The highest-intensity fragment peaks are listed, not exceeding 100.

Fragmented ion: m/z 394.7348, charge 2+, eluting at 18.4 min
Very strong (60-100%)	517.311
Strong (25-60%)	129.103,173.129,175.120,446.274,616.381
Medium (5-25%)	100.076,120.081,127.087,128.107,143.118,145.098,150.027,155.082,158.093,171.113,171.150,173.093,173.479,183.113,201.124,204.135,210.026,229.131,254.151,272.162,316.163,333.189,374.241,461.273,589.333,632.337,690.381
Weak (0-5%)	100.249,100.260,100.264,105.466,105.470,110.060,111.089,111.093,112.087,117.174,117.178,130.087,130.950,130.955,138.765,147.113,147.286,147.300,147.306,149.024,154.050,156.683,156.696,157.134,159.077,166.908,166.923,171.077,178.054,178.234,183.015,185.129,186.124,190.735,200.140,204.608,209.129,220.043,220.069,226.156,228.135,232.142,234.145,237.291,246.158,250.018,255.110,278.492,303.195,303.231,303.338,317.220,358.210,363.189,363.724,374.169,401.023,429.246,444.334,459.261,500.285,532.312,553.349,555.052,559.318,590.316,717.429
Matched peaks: 112.09 = Imm-R-NH3, 143.12 = VA-CO internal, 145.10 = a2, 155.08 = b2-H2O, 157.13 = AL-CO internal, 158.09 = y1-NH3, 159.08 = SA internal, 171.11 = VA internal, 173.09 = b2, 173.13 = TV-CO internal, 175.12 = y1, 183.11 = TV-H2O internal, 185.13 = AL internal, 201.12 = TV internal, 229.13 = y2-NH3, 246.16 = y2, 254.15 = b3-H2O, 272.16 = b3, 316.16 = y3-NH3, 333.19 = y3, 429.25 = y4-NH3, 446.27 = y4, 500.29 = y5-NH3, 517.31 = y5, 616.38 = y6, 717.43 = y7
Ranking:
1) ATVALSAR (almost certain)
Modifications: none
Molecular formula: C33H61N11O11
Calculated monoisotopic mass: 787.4552 Da
Precursor mass error: -0.2 ppm
Backbone bonds with an ion: 7 of 7
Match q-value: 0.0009
Organism: Nitratidesulfovibrio vulgaris
Precursor neutral mass: 787.455 Da
Order taken from the database: none

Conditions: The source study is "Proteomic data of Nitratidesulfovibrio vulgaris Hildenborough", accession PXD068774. The sample derives from Nitratidesulfovibrio vulgaris str. Hildenborough. Peptides were produced with trypsin as the protease. Instrument: Orbitrap Fusion (fragmentation by HCD).